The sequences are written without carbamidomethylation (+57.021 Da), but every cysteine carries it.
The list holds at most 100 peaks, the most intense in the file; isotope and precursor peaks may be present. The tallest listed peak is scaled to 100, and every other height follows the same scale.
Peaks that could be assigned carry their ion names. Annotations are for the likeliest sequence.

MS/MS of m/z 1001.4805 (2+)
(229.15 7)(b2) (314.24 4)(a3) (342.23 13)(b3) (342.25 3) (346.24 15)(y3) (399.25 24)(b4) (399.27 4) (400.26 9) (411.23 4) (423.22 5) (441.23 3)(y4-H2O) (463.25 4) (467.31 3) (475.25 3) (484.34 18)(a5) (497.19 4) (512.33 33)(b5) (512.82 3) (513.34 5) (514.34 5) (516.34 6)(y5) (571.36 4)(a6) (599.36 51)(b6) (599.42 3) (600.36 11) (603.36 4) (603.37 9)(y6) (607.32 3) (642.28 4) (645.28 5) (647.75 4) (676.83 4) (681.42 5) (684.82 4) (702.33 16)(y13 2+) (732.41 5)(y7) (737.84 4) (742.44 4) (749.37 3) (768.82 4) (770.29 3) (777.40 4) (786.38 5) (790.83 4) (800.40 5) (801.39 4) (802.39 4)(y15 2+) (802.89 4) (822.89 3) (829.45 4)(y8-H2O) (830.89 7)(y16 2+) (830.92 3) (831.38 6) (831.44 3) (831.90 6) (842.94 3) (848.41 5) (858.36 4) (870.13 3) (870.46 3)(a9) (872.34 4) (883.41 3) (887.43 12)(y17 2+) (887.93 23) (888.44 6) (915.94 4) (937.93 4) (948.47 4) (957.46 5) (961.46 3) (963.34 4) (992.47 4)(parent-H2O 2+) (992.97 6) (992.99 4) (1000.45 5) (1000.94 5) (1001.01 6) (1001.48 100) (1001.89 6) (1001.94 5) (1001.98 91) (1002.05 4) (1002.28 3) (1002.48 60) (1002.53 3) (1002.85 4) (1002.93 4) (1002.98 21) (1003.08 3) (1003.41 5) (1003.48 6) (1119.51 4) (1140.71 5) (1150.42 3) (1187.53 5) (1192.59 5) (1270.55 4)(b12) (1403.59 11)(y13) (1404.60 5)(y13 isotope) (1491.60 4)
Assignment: DIIGLSPDSQEDESGIKQA [99%]
Modified residues: none | Formula: C83H136N22O35 | Calculated mass: 2000.9538 Da | Precursor mass error: -3.7 ppm | Intensity explained: 30% | Cleavages seen: 9 of 18 | From protein: Acyl-protein thioesterase 1 (LYPLA1, O75608) | Position in protein: 74-92 | Observed mass: 2000.946 Da | Residues the ladder does not order: D1-I2, P7-D12, G15-I16, K17-A19

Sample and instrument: Taxonomy: Homo sapiens. The sample: material: neural retina; clinical group: healthy (no visual impairment). The digestion used chymotrypsin. The peptides were measured on timsTOF Pro 2. Fragments were measured at unit resolution, so match them within 0.5 m/z.